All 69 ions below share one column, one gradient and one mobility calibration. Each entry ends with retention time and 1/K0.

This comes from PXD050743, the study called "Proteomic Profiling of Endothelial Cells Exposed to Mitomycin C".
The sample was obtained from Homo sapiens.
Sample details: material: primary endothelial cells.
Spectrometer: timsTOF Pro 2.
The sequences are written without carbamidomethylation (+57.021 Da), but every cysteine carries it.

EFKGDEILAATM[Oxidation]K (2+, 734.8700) RT 39.8 min; 1/K0 = 1.003
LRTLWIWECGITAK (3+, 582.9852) RT 51.3 min; 1/K0 = 0.845
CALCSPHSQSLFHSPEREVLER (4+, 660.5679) RT 24.8 min; 1/K0 = 0.898
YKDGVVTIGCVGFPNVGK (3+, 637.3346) RT 40.7 min; 1/K0 = 0.860
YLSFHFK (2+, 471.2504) RT 27.6 min; 1/K0 = 0.835
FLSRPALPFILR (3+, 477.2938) RT 51.9 min; 1/K0 = 0.815
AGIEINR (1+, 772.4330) RT 12.6 min; 1/K0 = 1.087
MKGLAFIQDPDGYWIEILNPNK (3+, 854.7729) RT 60.8 min; 1/K0 = 0.998
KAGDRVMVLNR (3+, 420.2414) RT 11.5 min; 1/K0 = 0.753
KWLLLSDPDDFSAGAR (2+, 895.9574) RT 47.4 min; 1/K0 = 1.105
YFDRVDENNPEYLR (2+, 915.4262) RT 23.3 min; 1/K0 = 1.085
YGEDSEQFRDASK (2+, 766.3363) RT 9.5 min; 1/K0 = 1.004
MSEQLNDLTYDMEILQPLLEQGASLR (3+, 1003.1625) RT 62.9 min; 1/K0 = 1.039
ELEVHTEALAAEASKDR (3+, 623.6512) RT 20.7 min; 1/K0 = 0.922
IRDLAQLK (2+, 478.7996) RT 14.7 min; 1/K0 = 0.836
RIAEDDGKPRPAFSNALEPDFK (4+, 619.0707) RT 27.2 min; 1/K0 = 0.916
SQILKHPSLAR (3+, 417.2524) RT 11.7 min; 1/K0 = 0.785
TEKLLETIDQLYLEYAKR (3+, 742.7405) RT 57.7 min; 1/K0 = 0.978
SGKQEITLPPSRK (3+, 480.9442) RT 11.2 min; 1/K0 = 0.764
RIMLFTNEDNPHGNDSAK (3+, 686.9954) RT 20.1 min; 1/K0 = 0.906
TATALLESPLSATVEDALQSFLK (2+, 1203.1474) RT 64.2 min; 1/K0 = 1.270
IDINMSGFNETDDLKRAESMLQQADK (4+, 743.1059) RT 53.3 min; 1/K0 = 0.945
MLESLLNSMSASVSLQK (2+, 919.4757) RT 54.8 min; 1/K0 = 1.144
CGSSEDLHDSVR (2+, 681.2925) RT 7.9 min; 1/K0 = 0.958
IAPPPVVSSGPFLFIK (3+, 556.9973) RT 59.8 min; 1/K0 = 0.910
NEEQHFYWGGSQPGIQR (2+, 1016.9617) RT 25.9 min; 1/K0 = 1.142
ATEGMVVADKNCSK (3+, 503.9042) RT 8.8 min; 1/K0 = 0.778
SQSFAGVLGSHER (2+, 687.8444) RT 20.1 min; 1/K0 = 1.019
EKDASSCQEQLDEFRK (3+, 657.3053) RT 12.9 min; 1/K0 = 0.892
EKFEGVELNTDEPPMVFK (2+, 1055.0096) RT 44.7 min; 1/K0 = 1.199
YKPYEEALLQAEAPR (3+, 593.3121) RT 29.9 min; 1/K0 = 0.898
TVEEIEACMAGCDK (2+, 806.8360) RT 24.0 min; 1/K0 = 1.024
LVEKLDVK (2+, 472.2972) RT 14.2 min; 1/K0 = 0.833
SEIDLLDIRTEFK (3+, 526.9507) RT 49.6 min; 1/K0 = 0.795
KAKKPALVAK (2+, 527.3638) RT 5.6 min; 1/K0 = 0.855
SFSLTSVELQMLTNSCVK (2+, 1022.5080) RT 57.3 min; 1/K0 = 1.275
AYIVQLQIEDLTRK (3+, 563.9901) RT 45.7 min; 1/K0 = 0.827
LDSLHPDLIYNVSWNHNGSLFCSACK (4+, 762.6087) RT 50.8 min; 1/K0 = 0.980
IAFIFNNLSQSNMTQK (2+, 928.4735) RT 49.3 min; 1/K0 = 1.116
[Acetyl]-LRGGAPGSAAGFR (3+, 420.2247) RT 16.1 min; 1/K0 = 0.719
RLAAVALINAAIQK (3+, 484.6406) RT 43.8 min; 1/K0 = 0.814
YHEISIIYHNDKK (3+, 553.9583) RT 14.4 min; 1/K0 = 0.848
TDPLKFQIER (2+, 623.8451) RT 27.2 min; 1/K0 = 0.928
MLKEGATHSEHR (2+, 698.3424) RT 5.4 min; 1/K0 = 1.001
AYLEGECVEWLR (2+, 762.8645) RT 41.8 min; 1/K0 = 1.012
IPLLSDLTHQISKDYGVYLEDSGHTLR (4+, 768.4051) RT 58.1 min; 1/K0 = 1.006
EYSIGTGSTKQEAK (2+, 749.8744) RT 9.3 min; 1/K0 = 0.991
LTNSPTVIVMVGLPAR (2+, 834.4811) RT 51.6 min; 1/K0 = 1.073
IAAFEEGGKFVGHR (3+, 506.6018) RT 19.4 min; 1/K0 = 0.792
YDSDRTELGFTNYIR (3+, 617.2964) RT 34.9 min; 1/K0 = 0.827
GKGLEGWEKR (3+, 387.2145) RT 9.9 min; 1/K0 = 0.713
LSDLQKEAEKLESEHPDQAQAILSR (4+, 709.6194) RT 36.7 min; 1/K0 = 0.915
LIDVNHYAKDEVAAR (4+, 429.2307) RT 19.8 min; 1/K0 = 0.805
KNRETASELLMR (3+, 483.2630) RT 14.5 min; 1/K0 = 0.775
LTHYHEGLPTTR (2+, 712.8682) RT 10.6 min; 1/K0 = 1.011
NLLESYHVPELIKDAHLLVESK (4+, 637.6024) RT 55.5 min; 1/K0 = 0.883
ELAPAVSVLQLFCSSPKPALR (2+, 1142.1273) RT 60.6 min; 1/K0 = 1.398
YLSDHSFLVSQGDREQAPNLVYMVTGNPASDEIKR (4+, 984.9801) RT 49.5 min; 1/K0 = 1.148
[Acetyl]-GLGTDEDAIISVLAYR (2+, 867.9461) RT 61.6 min; 1/K0 = 1.160
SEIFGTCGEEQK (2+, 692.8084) RT 16.1 min; 1/K0 = 0.958
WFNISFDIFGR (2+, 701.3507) RT 62.2 min; 1/K0 = 0.963
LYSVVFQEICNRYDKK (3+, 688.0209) RT 36.8 min; 1/K0 = 0.914
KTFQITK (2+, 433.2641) RT 10.0 min; 1/K0 = 0.755
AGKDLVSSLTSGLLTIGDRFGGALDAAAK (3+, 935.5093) RT 62.2 min; 1/K0 = 1.036
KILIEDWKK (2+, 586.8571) RT 18.9 min; 1/K0 = 0.897
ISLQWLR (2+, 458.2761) RT 42.8 min; 1/K0 = 0.811
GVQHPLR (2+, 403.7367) RT 6.4 min; 1/K0 = 0.758
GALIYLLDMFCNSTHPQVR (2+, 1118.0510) RT 61.9 min; 1/K0 = 1.315
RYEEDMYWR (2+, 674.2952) RT 19.4 min; 1/K0 = 0.971